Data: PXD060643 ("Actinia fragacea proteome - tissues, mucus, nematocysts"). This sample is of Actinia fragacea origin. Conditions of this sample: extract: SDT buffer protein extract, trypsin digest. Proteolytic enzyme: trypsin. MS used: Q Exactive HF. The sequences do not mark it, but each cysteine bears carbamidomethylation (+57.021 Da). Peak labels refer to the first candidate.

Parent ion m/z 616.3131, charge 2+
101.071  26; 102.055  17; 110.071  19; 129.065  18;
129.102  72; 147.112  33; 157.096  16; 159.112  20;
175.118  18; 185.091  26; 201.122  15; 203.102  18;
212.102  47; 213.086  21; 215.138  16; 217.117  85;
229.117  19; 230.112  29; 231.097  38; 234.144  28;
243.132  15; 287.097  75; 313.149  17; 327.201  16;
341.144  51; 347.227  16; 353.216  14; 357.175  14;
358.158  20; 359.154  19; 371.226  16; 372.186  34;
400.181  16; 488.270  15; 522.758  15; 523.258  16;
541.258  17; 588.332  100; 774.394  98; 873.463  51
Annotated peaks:
147.112 → y1 +K
234.144 → y2 +S
347.227 → y3 +I
588.332 → y6 +PSG
774.394 → y8 +GE
873.463 → y9 +V
129.065 → b2 +GA
230.112 → b3 +T
359.154 → b4 +E
129.102 → y1-H2O
217.117 → y2-NH3
212.102 → b3-H2O
341.144 → b4-H2O
101.071 → a2
157.096 → internal VG
185.091 → internal PS
201.122 → internal IS
203.102 → internal TE-CO
213.086 → internal TE-H2O
229.117 → internal EV
231.097 → internal TE
102.055 → immonium E
Peptide: GATEVGEPSGISK - confident
Modified residues: none | Molecular formula: C51H86N14O21 | Calculated monoisotopic mass: 1230.6092 Da | Cleavages seen: 8 of 12 | Observed mass: 1230.612 Da